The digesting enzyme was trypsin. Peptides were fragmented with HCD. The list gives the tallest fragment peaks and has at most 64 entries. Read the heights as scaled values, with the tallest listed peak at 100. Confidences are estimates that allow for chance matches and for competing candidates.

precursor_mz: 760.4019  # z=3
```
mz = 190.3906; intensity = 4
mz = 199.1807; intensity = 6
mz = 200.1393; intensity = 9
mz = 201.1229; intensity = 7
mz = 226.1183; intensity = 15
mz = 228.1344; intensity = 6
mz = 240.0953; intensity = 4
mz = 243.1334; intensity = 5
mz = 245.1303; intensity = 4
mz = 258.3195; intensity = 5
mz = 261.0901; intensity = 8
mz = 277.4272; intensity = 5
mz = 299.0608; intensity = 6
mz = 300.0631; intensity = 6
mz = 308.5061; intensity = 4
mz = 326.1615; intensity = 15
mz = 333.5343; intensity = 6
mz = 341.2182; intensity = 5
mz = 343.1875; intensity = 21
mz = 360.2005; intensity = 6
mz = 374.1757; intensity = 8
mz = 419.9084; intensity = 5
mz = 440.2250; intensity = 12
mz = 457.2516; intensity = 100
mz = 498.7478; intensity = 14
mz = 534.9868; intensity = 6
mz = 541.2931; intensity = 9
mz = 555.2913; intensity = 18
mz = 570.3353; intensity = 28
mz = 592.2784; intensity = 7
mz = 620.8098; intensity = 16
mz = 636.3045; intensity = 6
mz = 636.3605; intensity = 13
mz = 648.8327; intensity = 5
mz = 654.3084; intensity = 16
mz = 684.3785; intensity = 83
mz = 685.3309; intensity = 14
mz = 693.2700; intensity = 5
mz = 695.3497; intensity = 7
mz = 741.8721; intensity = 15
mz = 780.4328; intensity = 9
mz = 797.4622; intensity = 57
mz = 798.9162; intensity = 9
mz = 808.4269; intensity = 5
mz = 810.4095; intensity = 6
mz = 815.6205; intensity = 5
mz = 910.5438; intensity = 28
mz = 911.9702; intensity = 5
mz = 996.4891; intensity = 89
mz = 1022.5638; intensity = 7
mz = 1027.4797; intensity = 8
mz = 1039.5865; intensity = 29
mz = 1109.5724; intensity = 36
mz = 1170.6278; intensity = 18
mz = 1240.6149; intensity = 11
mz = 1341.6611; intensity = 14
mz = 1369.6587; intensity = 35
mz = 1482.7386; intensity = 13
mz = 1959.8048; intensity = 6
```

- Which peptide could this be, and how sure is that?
  WRPPVSGTDIMELLNLPQGR (99%)

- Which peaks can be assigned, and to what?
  {"200.14": "int LN-CO", "226.12": "int PQ", "228.13": "int LN", "243.13": "int EL", "245.13": "int IM", "261.09": "int ME", "326.16": "b2-NH3", "341.22": "int LLN", "343.19": "b2", "360.20": "y3", "374.18": "int IME", "440.23": "y4-NH3", "457.25": "y4", "498.75": "b9(2+)", "555.29": "b10(2+)", "570.34": "y5", "620.81": "b11(2+)", "636.36": "b5", "684.38": "y6", "685.33": "b12(2+)", "741.87": "b13(2+)", "780.43": "y7-NH3", "797.46": "y7", "910.54": "y8", "911.97": "b16(2+)", "996.49": "b9", "1022.56": "y9-NH3", "1039.59": "y9", "1109.57": "b10", "1170.63": "y10", "1240.61": "b11", "1341.66": "a12", "1369.66": "b12", "1482.74": "b13"}

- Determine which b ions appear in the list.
  b2, b5, b9, b10, b11, b12, b13 and b16.

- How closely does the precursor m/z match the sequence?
  The error is -2.3 ppm, given a calculated m/z of 760.4037.